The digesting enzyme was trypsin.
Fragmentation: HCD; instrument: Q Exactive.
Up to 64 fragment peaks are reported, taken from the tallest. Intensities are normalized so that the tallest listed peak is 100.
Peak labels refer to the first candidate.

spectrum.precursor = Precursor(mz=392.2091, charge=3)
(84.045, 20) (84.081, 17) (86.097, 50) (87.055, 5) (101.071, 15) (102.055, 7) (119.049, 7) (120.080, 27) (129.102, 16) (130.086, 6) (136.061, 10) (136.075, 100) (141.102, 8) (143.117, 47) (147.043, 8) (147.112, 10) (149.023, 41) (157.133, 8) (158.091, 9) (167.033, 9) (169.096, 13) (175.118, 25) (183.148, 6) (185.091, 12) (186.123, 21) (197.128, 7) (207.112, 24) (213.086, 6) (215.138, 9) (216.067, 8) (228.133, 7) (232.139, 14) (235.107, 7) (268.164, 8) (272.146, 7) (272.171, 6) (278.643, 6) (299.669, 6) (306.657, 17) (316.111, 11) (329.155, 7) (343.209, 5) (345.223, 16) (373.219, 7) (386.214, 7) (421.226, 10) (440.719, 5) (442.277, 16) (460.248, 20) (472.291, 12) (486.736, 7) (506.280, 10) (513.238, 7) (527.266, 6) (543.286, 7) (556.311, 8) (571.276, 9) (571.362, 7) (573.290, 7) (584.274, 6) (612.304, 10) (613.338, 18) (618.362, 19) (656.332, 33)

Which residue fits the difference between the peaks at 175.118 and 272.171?
The match is proline (P): gap 97.053, residue mass 97.053.

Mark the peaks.
175.118: y1+ +R | 272.171: y2+ +P | 343.209: y3+ +A | 656.332: y6+ +PSE | 421.226: y7++ +K[Carbamidomethyl] | 506.280: y9++ +AV | 235.107: b2+ +YA | 158.091: y1-NH3+ | 299.669: b5-H2O++ | 207.112: a2+ | 84.045: E-H2O immonium | 102.055: E immonium | 136.075: Y immonium

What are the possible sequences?
YAVK[Carbamidomethyl]PSEAPR
Confidence in the match: strong

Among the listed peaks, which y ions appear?
y1, y2, y3, y6, y7 and y9.

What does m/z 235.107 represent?
At m/z 235.107: b2+, corresponding to the first 2 residues (YA), charge 1+.